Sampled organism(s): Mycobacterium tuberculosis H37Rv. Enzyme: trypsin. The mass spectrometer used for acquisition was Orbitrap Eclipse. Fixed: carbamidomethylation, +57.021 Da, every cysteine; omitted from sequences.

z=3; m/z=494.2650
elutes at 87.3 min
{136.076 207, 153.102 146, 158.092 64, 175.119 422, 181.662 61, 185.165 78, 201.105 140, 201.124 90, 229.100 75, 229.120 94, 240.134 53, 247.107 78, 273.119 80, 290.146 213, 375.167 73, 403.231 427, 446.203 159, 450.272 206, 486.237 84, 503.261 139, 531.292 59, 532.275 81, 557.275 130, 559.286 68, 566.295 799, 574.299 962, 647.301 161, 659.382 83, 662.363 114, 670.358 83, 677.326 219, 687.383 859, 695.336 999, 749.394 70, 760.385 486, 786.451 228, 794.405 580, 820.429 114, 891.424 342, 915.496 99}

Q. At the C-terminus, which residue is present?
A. R, arginine.

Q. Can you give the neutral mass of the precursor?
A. 1479.773 Da. Working: subtract the proton mass 1.00728 from the m/z, then multiply by 3.

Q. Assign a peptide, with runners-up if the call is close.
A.
1) KPYNALVEYLDR (0.99)

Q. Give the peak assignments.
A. 136.076 imm. Y; 158.092 y1-NH3; 175.119 y1; 201.124 internal-VE-CO; 229.120 internal-VE; 273.119 y2-NH3; 290.146 y2; 375.167 internal-PYN; 403.231 y3; 446.203 internal-PYNA; 486.237 b4-NH3; 503.261 b4; 557.275 b5-NH3; 559.286 internal-PYNAL; 566.295 y4; 574.299 b5; 670.358 b6-NH3; 677.326 y5-H2O; 687.383 b6; 695.336 y5; 786.451 b7; 794.405 y6; 915.496 b8

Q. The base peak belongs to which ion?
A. Ion y5 is the peak at m/z 695.336: the last 5 residues (EYLDR), charge 1+.